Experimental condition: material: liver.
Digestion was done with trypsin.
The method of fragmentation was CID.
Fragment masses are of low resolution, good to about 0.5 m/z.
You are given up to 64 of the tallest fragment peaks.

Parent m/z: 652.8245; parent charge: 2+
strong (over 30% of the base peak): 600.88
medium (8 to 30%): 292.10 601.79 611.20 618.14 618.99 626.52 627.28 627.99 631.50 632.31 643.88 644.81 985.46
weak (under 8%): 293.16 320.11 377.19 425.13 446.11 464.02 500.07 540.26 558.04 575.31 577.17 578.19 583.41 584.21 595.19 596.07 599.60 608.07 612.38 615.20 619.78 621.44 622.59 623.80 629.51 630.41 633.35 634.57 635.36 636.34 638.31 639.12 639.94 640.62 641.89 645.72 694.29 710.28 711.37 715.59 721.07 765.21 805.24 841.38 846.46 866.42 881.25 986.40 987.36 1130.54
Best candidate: [Carbamidomethyl]-YVGSMVADIHR (tentative)
Precursor neutral mass: 1303.634 Da
Fragment matches: 292.10 [a2]; 320.11 [b2]; 377.19 [b3]; 425.13 [y3]; 446.11 [b4-H2O]; 464.02 [b4]; 540.26 [y4]; 577.17 [b5-H2O]; 595.19 [b5]; 611.20 [y5]; 612.38 [y5 isotope]; 643.88 [parent-H2O++]; 694.29 [b6]; 710.28 [y6]; 711.37 [y6 isotope]; 765.21 [b7]; 841.38 [y7]; 985.46 [y9]; 986.40 [y9 isotope]; 1130.54 [b10]